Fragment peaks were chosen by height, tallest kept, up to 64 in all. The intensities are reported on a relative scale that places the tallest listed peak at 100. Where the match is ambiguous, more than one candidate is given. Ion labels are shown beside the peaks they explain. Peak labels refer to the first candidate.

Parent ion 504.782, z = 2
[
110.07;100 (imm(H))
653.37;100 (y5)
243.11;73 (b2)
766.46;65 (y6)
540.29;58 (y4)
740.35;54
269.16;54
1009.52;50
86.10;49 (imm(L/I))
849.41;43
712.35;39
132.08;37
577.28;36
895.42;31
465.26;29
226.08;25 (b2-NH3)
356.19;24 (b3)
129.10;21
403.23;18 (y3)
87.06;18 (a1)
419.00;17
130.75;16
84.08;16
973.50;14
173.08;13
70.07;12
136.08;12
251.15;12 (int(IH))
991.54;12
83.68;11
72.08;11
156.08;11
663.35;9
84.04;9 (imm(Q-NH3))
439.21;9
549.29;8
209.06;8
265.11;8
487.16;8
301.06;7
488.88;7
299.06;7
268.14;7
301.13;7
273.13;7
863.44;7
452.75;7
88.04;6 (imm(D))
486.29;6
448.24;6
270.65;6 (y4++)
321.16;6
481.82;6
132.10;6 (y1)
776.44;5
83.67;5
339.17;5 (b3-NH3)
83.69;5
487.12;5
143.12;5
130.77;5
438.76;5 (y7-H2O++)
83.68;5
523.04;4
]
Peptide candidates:
1. NQIIHRDL 0.99
Chemical formula: C43H73N15O13
Bond coverage: 5 of 7
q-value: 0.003
Measured neutral mass: 1007.549 Da

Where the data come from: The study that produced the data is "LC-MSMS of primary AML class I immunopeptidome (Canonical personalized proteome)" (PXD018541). The material is from Homo sapiens. Sample conditions: material: leukemic blasts; clinical group: acute myeloid leukemia; extract: MHC class I peptides. The peptides were measured without protease digestion. Which instrument? Q Exactive HF.